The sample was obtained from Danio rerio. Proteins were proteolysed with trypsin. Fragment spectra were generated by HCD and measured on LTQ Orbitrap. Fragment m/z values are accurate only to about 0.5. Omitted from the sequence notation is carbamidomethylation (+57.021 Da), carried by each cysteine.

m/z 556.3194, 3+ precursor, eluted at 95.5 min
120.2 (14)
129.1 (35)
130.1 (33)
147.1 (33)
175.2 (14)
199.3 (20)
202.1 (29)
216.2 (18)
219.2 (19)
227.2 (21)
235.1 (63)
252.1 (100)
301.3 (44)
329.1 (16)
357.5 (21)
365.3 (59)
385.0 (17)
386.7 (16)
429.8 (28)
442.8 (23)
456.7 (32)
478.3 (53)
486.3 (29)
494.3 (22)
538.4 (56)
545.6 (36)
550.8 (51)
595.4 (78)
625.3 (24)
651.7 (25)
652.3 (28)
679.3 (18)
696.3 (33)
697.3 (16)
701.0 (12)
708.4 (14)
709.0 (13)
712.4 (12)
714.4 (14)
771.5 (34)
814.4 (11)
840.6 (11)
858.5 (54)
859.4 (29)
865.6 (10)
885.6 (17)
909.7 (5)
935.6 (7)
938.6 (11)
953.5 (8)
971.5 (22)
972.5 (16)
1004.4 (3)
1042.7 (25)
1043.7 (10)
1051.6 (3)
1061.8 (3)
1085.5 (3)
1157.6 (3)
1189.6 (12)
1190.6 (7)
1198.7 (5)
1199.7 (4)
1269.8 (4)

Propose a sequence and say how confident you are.
NHILFALSGHVIFAK
Est. probability: 0.99

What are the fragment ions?
imm(F) 120.2; y1-H2O 129.1; y1 147.1; b2-NH3 235.1; b2 252.1; y3 365.3; y7++ 386.7; y8++ 429.8; y4 or b4 478.3; y9++ 486.3; b10++ 545.6; y11++ or b11++ 595.4; b5 625.3; y12++ or b12++ 651.7; b6-NH3 679.3; b6 696.3; b6 isotope 697.3; y13++ 708.4; y6 714.4; y7 771.5; y8 858.5; y8 isotope 859.4; b9-H2O 935.6; b9 953.5; y9 971.5; y9 isotope 972.5; y10 1042.7; y10 isotope 1043.7; b11 or y11 1189.6